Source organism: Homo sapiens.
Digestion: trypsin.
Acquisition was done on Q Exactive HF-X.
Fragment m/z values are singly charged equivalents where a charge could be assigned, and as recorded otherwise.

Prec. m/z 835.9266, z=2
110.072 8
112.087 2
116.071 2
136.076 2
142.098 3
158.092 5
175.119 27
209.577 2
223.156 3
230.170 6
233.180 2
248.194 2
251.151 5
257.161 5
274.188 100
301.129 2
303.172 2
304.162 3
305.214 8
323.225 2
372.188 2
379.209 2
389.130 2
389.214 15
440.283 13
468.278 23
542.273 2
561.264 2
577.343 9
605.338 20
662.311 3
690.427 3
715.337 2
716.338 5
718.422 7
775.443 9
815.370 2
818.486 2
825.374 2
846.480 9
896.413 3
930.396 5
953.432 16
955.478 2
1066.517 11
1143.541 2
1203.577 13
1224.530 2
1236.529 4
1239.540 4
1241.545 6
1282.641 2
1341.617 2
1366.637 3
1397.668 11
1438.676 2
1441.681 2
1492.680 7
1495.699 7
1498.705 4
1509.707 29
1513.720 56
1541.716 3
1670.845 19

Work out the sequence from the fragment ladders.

The precursor sits at m/z 835.9266 with charge 2+, so the neutral mass is 1669.839 Da.

y-ion series, C-terminus onward, starting at 19.018 (water plus a proton):
y1 175.119: +156.101 = R
y2 274.188: +99.069 = V
y3 389.214: +115.026 = D
y5 561.264: +172.050 = a mass that would fit D + G
y6 662.311: +101.047 = T
y7 825.374: +163.063 = Y
y8 896.413: +71.039 = A
y9 953.432: +57.019 = G
y10 1066.517: +113.085 = L/I
y11 1203.577: +137.060 = H
Last y ion to MH+: 467.27 = Y with the terminal +304.21

Starting from a proton (1.007), the b series reads from the N-terminus:
b1 468.278: +467.271 = Y with the terminal +304.21
b2 605.338: +137.060 = H
b3 718.422: +113.084 = L/I
b4 775.443: +57.021 = G
b5 846.480: +71.037 = A
b? 1282.641: +436.161 = residues left unassigned
b? 1397.668: +115.027 = D
Taking water and the last b ion from MH+ leaves 255.17 = a mass that would fit R + V

The steps fix (+304.21)-YHLGAYT[172.050]DVR, where a mass stands for residues that they leave open. Each L may be isoleucine.

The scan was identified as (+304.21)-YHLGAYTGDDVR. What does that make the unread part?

GD weighs 172.048, for the gap of 172.050.
Total: 1669.838 Da calculated, 1669.839 Da from the precursor.

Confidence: 99%
Assignments:
110.072  imm. H
112.087  imm. R-NH3
136.076  imm. Y
158.092  y1-NH3
175.119  y1
223.156  int(HL-CO)
251.151  int(HL)
257.161  y2-NH3
274.188  y2
305.214  intact tag
372.188  y3-NH3
379.209  int(HLGA)
389.130  int(TGDD)
389.214  y3
440.283  a1
468.278  b1
561.264  y5
577.343  a2
605.338  b2
662.311  y6
690.427  a3
718.422  b3
775.443  b4
818.486  a5
825.374  y7
846.480  b5
896.413  y8
953.432  y9
1066.517  y10
1203.577  y11
1282.641  b9
1397.668  b10
1670.845  parent